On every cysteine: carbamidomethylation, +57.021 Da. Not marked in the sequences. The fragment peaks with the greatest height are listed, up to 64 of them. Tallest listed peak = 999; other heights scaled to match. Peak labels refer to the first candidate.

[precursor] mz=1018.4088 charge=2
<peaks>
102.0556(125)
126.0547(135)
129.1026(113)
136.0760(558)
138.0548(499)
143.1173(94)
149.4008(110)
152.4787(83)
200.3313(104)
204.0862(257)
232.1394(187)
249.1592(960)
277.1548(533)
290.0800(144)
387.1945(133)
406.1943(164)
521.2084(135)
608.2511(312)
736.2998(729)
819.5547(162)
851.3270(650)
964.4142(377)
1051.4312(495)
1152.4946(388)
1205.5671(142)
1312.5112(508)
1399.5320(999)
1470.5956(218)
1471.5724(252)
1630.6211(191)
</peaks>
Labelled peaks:
Imm-E 102.0556
Imm-Y 136.0760
y2 232.1394
a2 249.1592
b2 277.1548
internal-EC 290.0800
b3 406.1943
y4 521.2084
y5 608.2511
y6 736.2998
y7 851.3270
y8 964.4142
y9 1051.4312
y10 1152.4946
y11 1312.5112
y12 1399.5320
y13 1470.5956
y14 1630.6211
Putative IDs:
- YLECASCTSLDQSCERG (firm)
Chemical formula: C79H126N24O33S3
Calculated monoisotopic mass: 2034.8081 Da
Backbone bonds with an ion: 13 of 16
Measured neutral mass: 2034.803 Da
Residues whose order the peaks leave open: Y1-L2, C14-E15, R16-G17

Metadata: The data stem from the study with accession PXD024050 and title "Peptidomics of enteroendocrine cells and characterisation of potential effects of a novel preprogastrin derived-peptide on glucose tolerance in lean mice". The origin of the sample is Mus musculus. Peptidomics of mouse enteroendocrine cells (FACS-purified NeuroD1/YFP-positive cells), gastrointestinal tissue and primary intestinal culture supernatants to identify novel gut-derived peptides. Designs include regional comparison along the gut, basal versus forskolin/IBMX/glucose-stimulated secretion, and lean versus high fat diet-fed mice. Selected candidate peptides were then tested in vivo for effects on glucose tolerance. No protease digestion was performed before the peptides were measured. MS/MS acquired on Q Exactive.